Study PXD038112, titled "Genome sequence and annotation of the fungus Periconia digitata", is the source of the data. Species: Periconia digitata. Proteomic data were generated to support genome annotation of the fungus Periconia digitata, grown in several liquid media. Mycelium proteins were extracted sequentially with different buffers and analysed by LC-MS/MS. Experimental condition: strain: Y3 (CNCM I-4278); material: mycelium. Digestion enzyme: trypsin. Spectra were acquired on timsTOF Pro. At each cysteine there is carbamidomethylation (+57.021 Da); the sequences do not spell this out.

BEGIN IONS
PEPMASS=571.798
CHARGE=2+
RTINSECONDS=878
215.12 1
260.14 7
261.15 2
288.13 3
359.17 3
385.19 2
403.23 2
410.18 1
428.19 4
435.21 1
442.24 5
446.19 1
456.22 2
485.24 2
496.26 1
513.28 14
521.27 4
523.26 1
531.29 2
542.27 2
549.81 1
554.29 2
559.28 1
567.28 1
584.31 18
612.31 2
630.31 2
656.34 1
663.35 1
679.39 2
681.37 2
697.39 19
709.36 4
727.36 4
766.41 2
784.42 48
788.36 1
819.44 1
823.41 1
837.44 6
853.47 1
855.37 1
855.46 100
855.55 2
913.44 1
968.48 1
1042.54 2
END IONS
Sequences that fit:
* TWASLAASAHK - 99%
Matched intensity: 84%; Cleavages seen: 7 of 10; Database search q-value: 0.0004; Species: Periconia digitata; Precursor neutral mass: 1141.581 Da
Interpreted peaks:
442.24 → y4
513.28 → y5
584.31 → y6
697.39 → y7
784.42 → y8
855.46 → y9
521.27 → y10 2+
288.13 → b2
359.17 → b3
559.28 → b5
567.28 → y6-NH3
679.39 → y7-H2O
766.41 → y8-H2O
837.44 → y9-H2O
428.19 → b4-H2O
612.31 → b6-H2O
260.14 → a2
531.29 → a5